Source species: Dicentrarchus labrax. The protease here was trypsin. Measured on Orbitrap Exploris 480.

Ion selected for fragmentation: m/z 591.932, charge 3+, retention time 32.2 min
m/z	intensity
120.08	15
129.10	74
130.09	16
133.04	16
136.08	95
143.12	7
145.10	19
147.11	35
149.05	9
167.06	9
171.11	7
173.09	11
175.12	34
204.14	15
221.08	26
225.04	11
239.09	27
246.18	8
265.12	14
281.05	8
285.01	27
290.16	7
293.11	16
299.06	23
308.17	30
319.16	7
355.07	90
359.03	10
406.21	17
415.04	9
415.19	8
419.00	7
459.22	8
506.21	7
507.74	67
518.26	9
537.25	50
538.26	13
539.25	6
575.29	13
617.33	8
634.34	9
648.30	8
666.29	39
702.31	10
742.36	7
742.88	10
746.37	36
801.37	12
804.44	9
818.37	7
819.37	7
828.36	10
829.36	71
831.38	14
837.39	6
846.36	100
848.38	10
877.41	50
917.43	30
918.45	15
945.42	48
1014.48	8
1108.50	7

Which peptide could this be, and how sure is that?
TAEREDSGVYEMC(cam)VK
Estimated confidence: 0.99
Other contenders: n/a

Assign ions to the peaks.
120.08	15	?
129.10	74	y_1-H2O
130.09	16	y_1-NH3
133.04	16	Imm-C(cam)
136.08	95	Imm-Y
143.12	7	?
145.10	19	a_2
147.11	35	y_1
149.05	9	?
167.06	9	?
171.11	7	?
173.09	11	b_2
175.12	34	?
204.14	15	?
221.08	26	?
225.04	11	?
239.09	27	?
246.18	8	y_2
265.12	14	?
281.05	8	?
285.01	27	?
290.16	7	?
293.11	16	?
299.06	23	?
308.17	30	?
319.16	7	?
355.07	90	?
359.03	10	?
406.21	17	y_3
415.04	9	?
415.19	8	y_6++
419.00	7	?
459.22	8	?
506.21	7	?
507.74	67	?
518.26	9	?
537.25	50	y_4
538.26	13	?
539.25	6	?
575.29	13	?
617.33	8	?
634.34	9	?
648.30	8	y_5-H2O
666.29	39	y_5
702.31	10	b_6
742.36	7	?
742.88	10	?
746.37	36	?
801.37	12	?
804.44	9	?
818.37	7	a_8
819.37	7	a_8 isotope
828.36	10	b_8-H2O
829.36	71	y_6
831.38	14	?
837.39	6	?
846.36	100	b_8
848.38	10	?
877.41	50	?
917.43	30	a_9
918.45	15	?
945.42	48	b_9
1014.48	8	?
1108.50	7	b_10